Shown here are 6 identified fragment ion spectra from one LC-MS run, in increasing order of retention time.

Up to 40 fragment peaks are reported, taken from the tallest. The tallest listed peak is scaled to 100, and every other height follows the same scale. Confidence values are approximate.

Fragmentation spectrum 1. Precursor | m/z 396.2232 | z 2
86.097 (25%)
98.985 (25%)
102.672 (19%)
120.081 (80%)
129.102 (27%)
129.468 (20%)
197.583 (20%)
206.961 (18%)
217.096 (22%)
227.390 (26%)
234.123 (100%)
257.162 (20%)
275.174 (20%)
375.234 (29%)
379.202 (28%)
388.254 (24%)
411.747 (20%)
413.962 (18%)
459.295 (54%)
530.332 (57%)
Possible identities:
1. NFAAIQK (98%)
Molecular formula: C36H58N10O10
Backbone bonds with an ion: 4 of 6
Peak assignments:
mz,ion
86.10,L/I immonium
120.08,F immonium
129.10,y1-H2O
234.12,a2
257.16,y2-H2O
275.17,y2
388.25,y3
459.30,y4
530.33,y5

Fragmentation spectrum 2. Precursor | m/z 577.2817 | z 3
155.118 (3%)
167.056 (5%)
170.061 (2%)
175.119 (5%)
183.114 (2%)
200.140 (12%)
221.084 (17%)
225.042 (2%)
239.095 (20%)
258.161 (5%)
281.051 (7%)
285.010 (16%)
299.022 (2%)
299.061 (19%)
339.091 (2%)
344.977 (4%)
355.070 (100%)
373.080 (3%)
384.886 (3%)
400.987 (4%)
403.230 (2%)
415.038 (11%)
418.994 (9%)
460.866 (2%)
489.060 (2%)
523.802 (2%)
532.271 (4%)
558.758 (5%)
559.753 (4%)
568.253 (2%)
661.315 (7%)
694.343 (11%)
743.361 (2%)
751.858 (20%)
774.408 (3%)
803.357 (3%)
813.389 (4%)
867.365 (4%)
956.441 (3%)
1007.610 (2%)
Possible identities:
1. NLDAREEQLEEVER (99%)
Molecular formula: C70H116N22O29
Backbone bonds with an ion: 7 of 13
Peak assignments:
mz,ion
175.12,y1
200.14,a2
403.23,y3
532.27,y4
661.32,y5
694.34,y11++
751.86,y12++
774.41,y6
956.44,b8

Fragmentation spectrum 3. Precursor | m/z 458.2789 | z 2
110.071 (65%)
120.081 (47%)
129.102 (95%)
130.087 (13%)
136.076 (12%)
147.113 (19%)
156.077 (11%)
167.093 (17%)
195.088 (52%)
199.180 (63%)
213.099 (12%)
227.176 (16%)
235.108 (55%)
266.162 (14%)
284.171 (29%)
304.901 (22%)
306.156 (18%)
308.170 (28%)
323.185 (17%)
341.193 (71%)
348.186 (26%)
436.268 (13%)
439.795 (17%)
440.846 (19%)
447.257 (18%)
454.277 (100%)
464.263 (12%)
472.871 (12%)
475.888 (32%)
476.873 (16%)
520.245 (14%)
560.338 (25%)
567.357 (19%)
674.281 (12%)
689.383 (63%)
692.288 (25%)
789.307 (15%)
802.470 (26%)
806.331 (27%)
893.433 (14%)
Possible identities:
1. ILEIVNSK (99%)
Molecular formula: C41H74N10O13
Backbone bonds with an ion: 6 of 7
Peak assignments:
mz,ion
129.10,y1-H2O
130.09,y1-NH3
147.11,y1
199.18,a2
227.18,b2
348.19,y3
447.26,y4
560.34,y5
689.38,y6
802.47,y7

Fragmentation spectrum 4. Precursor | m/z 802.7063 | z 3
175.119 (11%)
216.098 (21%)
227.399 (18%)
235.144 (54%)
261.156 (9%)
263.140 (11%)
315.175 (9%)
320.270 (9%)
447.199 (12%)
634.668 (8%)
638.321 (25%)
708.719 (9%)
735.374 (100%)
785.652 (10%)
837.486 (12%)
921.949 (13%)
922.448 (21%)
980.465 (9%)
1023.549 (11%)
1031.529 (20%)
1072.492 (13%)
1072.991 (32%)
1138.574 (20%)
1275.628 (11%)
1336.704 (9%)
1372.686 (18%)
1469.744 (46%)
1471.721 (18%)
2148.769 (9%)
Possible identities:
1. VYGEDGGQMPPHDADALTTYIR (90%)
Molecular formula: C104H156N28O36S
Backbone bonds with an ion: 9 of 21
Peak assignments:
mz,ion
175.12,y1
235.14,a2
263.14,b2
447.20,internal PPHD
638.32,y11++
735.37,y13++
837.49,y7
921.95,y17++
922.45,y17++ iso1
1023.55,y9
1072.49,y20++
1072.99,y20++ iso1
1138.57,y10
1275.63,y11
1372.69,y12
1469.74,y13

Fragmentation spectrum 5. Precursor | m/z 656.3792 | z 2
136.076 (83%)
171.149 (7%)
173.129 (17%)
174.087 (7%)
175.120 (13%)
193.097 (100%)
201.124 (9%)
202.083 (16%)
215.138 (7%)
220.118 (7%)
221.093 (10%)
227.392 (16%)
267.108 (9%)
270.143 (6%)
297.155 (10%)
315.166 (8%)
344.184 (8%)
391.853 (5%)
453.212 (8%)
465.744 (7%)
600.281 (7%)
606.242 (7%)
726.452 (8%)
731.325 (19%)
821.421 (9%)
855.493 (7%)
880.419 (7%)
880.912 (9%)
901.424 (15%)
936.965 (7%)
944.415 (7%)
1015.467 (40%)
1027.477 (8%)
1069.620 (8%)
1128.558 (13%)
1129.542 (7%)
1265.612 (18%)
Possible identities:
1. IETLELPVIER (90%)
Molecular formula: C59H102N14O19
Backbone bonds with an ion: 5 of 10
Peak assignments:
mz,ion
175.12,y1
215.14,a2
344.18,b3
726.45,y6
855.49,y7
1069.62,y9

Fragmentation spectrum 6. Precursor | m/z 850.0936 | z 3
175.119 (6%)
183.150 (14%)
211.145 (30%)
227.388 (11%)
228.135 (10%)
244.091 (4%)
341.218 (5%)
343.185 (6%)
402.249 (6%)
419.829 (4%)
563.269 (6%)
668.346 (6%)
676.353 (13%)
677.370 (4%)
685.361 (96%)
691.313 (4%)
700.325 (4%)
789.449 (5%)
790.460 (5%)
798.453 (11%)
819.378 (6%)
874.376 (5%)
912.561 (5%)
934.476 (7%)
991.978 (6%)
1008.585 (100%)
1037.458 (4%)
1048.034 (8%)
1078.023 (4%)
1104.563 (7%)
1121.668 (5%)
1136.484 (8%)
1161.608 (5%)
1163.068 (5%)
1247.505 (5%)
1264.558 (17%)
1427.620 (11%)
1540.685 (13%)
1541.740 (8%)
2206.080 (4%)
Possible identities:
1. GYGIMNHTFDQYLPLIPGEIGGR (90%)
Molecular formula: C116H174N30O33S
Backbone bonds with an ion: 10 of 22
Peak assignments:
mz,ion
175.12,y1
183.15,internal LP-CO
211.15,internal LP
228.14,internal IGG
244.09,internal DQ
343.19,y7++
402.25,y4
668.35,y7-NH3
685.36,y7
798.45,y8
819.38,b14++
874.38,b8
1008.59,y10
1121.67,y11
1136.48,b10
1247.51,b11-NH3
1264.56,b11
1427.62,b12
1540.69,b13

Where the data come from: Sample source (organism): Streptococcus pneumoniae D39. Cells grown in C+Y to OD600 0.2, detergent lysis and sonication, GFP-Trap pull-down; on-bead miST digestion (deoxycholate, chloroacetamide, Trypsin/LysC), SCX desalting; LC-MS/MS on Orbitrap Exploris 480. Sample details: strain: D39; material: cell lysate; medium: C+Y medium; time: exponential phase (OD600 0.2); extract: GFP-Trap pull-down. The peptides come from proteins digested with trypsin. Instrument of acquisition: Orbitrap Exploris 480.